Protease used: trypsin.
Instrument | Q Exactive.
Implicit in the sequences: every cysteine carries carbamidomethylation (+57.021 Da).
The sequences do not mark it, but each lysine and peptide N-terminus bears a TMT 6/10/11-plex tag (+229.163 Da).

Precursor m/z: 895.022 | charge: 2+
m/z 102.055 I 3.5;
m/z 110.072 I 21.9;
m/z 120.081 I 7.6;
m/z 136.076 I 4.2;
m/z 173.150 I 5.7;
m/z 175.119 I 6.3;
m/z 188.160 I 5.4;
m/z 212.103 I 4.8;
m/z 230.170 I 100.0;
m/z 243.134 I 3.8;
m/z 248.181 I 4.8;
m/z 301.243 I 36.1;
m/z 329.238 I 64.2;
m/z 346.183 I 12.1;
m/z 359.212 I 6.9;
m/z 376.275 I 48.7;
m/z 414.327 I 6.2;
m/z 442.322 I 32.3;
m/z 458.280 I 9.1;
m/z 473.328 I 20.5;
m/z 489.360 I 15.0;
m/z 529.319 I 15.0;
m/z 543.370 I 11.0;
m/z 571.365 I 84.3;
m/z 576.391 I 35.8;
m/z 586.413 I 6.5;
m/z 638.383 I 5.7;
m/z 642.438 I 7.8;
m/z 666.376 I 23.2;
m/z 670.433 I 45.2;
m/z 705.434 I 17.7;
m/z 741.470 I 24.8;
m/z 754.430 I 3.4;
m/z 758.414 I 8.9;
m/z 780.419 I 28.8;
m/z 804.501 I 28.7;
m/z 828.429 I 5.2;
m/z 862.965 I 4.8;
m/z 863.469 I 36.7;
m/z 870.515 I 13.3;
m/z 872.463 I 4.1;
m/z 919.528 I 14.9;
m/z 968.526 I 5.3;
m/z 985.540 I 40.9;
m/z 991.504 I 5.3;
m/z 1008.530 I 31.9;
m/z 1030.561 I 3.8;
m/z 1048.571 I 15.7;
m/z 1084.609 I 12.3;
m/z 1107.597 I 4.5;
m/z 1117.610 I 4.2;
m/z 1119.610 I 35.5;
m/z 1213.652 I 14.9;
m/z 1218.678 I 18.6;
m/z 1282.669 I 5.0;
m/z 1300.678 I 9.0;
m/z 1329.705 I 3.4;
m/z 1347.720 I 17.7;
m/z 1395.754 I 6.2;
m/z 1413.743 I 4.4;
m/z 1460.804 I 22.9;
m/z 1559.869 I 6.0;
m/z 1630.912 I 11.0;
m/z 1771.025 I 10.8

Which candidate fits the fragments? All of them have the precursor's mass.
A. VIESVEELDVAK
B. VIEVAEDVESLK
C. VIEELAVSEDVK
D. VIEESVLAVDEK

B, which is VIEVAEDVESLK.

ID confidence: very high, 99%
Annotation: y1 +K = 376.275 | y2 +L = 489.360 | y3 +S = 576.391 | y4 +E = 705.434 | y5 +V = 804.501 | y6 +D = 919.528 | y7 +E = 1048.571 | y8 +A = 1119.610 | y9 +V = 1218.678 | y10 +E = 1347.720 | y11 +I = 1460.804 | b1 +V = 329.238 | b2 +I = 442.322 | b3 +E = 571.365 | b4 +V = 670.433 | b5 +A = 741.470 | b6 +E = 870.515 | b7 +D = 985.540 | b8 +V = 1084.609 | b9 +E = 1213.652 | b10 +S = 1300.678 | y7-H2O = 1030.561 | y10-H2O = 1329.705 | b10-H2O = 1282.669 | b11-H2O = 1395.754 | a1 = 301.243 | a2 = 414.327 | a3 = 543.370 | a4 = 642.438 | int(IE) = 243.134 | Imm-E = 102.055 | whole tag = 230.170